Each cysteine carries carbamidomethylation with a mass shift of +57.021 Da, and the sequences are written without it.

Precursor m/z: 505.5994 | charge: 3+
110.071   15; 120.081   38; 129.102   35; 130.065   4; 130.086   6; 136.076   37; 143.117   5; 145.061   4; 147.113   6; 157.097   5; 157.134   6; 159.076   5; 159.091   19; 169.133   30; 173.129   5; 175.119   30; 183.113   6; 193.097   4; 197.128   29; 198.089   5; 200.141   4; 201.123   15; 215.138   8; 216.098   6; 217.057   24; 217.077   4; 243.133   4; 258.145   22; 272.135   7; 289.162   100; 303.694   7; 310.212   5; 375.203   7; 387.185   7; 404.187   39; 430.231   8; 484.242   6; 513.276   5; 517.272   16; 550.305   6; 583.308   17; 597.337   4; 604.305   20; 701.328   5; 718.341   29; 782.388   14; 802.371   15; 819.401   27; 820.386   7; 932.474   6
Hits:
* SGLEPVITNSLN[Deamidated]NR (firm, 99%)
Modified residues: deamidation on N12
Calculated mass: 1513.7736 Da
Precursor mass error: +1.8 ppm
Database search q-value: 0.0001
Protein: Glucosyltransferase-S (gtfD, P49331)
Residues: 551-564
Measured neutral mass: 1513.776 Da
Peaks accounted for:
289.162: y2
404.187: y3
175.119: y1
169.133: internal-PV-28
197.128: internal-PV
718.341: y6
819.401: y7
258.145: b3
604.305: y5
583.308: b6
517.272: y4
201.123: internal-SL
802.371: y7-17
215.138: internal-IT
272.135: y2-17
387.185: b4
932.474: y8
216.098: internal-TN
484.242: b5
183.113: internal-SL-18
310.212: internal-PVI
701.328: y6-17
173.129: internal-SL-28
198.089: internal-TN-18
145.061: b2
243.133: internal-LE

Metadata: Sample: Streptococcus mutans serotype C. Experimental condition: material: cytoplasmic membrane; medium: Terleckyj defined medium; genotype: srtA deletion. The sample was digested using trypsin. Note that the instrument was Q Exactive HF.